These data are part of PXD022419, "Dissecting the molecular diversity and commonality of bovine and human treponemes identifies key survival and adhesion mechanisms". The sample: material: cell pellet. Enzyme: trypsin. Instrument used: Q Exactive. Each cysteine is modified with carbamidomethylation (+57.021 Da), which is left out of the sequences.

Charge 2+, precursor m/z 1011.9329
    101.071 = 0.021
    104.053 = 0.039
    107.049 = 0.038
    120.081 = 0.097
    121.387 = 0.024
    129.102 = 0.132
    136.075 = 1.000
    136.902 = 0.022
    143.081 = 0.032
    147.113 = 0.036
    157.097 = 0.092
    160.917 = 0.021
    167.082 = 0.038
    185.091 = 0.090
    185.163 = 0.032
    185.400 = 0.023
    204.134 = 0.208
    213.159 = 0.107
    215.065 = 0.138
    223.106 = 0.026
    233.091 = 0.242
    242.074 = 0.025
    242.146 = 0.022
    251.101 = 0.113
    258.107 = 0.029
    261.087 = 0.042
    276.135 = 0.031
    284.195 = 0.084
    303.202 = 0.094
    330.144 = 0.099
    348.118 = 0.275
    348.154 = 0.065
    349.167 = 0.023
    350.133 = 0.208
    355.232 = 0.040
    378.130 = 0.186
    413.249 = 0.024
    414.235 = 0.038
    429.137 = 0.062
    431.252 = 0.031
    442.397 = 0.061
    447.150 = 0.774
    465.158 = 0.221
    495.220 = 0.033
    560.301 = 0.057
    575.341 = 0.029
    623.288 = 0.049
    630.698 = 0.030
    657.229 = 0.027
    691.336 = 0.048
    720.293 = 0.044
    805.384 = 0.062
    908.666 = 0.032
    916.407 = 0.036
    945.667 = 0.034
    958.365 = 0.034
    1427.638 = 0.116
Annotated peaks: 147.113 (y1), 204.134 (y2), 303.202 (y3), 560.301 (y5), 691.336 (y6), 805.384 (y7), 1427.638 (y12), 215.065 (b2), 378.130 (b3), 465.158 (b4), 129.102 (y1-H2O), 413.249 (y4-H2O), 414.235 (y4-NH3), 916.407 (y8-NH3), 447.150 (b4-H2O), 350.133 (a3), 157.097 (internal-VG), 167.082 (internal-PS-H2O), 185.091 (internal-PS), 223.106 (internal-YS-CO), 233.091 (internal-YS-H2O), 251.101 (internal-YS), 258.107 (internal-EQ), 261.087 (internal-ME), 276.135 (internal-FQ), 330.144 (internal-PSY-H2O), 348.154 (internal-PSY), 495.220 (internal-PSYF), 101.071 (Q immonium), 104.053 (M immonium), 120.081 (F immonium), 136.075 (Y immonium)
Ranked matches:
* [+42.0106]-GDYSMPSYFQNMEQVGK, probability 99%
Monoisotopic mass: 2021.8499 Da
Precursor error: +0.7 ppm
Backbone bonds with an ion: 10 of 16
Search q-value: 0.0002
Source protein: Glutaconyl-CoA decarboxylase subunit alpha (HMPREF9195_01433, A0AA87TER5)
Position in protein: 2-18
Observed mass: 2021.851 Da
Stretches of unproven order: G1-D2, P6-Q10, E13-Q14